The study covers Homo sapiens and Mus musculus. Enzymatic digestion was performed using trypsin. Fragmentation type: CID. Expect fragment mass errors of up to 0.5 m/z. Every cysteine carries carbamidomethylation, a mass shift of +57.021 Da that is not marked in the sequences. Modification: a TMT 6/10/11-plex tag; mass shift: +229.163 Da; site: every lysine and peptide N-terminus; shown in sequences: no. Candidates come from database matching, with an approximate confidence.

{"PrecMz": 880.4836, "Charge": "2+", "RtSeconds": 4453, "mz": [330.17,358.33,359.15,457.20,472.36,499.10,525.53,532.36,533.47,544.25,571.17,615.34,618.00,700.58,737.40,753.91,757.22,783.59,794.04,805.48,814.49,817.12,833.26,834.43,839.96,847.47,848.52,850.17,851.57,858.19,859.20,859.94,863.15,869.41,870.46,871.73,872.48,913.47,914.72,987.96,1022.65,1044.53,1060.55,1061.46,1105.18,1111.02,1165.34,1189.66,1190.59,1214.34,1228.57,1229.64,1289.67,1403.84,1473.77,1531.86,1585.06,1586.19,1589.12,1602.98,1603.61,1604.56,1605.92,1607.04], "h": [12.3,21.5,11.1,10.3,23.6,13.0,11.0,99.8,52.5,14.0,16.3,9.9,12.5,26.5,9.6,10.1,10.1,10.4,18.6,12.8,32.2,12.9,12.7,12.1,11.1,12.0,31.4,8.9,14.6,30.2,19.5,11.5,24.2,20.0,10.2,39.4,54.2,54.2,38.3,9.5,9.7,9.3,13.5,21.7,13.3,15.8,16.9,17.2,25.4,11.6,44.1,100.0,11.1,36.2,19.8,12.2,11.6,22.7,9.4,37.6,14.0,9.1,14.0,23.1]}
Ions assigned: y4 532.36 | y7 +TVD 847.47 | y9 +NV 1060.55 | y10 +E 1189.66 | b1 +Q 358.33 | b2 +N 472.36 | b3 +V 571.17 | b4 +E 700.58 | b5 +N 814.49 | b6 +V 913.47 | b9 +TVD 1228.57 | a1 330.17 | precursor-H2O++ 871.73
Proposed sequence: QNVENVTVDMLLR
Probability correct: 99%
Mods: only the fixed ones
Molecular formula: C72[13C]4H131N20[15N]O24S
Calculated mass: 1758.9501 Da
Precursor mass error: +1.4 ppm
Bonds covered: 7 of 12
Measured neutral mass: 1758.953 Da